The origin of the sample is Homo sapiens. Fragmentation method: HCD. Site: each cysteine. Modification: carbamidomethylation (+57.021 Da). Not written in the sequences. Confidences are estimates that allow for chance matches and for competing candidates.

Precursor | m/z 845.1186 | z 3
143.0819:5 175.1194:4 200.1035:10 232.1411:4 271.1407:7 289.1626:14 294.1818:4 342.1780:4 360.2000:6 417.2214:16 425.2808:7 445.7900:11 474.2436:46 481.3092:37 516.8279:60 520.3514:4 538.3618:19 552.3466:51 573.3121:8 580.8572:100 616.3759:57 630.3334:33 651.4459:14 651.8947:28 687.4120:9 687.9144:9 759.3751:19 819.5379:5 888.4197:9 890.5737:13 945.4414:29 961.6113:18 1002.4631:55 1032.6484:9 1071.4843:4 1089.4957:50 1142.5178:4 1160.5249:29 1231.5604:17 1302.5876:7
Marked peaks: y1 +R at 175.1194; y2 +G at 232.1411; y3 +G at 289.1626; y4 +A at 360.2000; y5 +G at 417.2214; y6 +G at 474.2436; y7 +V at 573.3121; y8 +G at 630.3334; y9 +E at 759.3751; y10 +E at 888.4197; y11 +G at 945.4414; y12 +G at 1002.4631; y13 +S at 1089.4957; y14 +A at 1160.5249; y15 +A at 1231.5604; b4 at 425.2808; b5 +L at 538.3618; b6 +L at 651.4459; b8 +PA at 819.5379; b9 +A at 890.5737; b10 +A at 961.6113; b11 +A at 1032.6484; y13-H2O at 1071.4843; y14-H2O at 1142.5178; b5-H2O at 520.3514; internal AA at 143.0819; internal AAG at 200.1035; internal AAAG at 271.1407
Candidate peptides:
1) IPLTLLPAAAAAGAAAASGGEEGVGGAGGR	98%
Precursor mass error: +1.7 ppm; Matched intensity: 55%; Protein match: Exocyst complex component 8 (EXOC8, Q8IYI6); Residues: 101-130; Taxon: Homo sapiens; Measured neutral mass: 2532.334 Da; Residues whose order the peaks leave open: I1-T4, P7-A8, A12-A15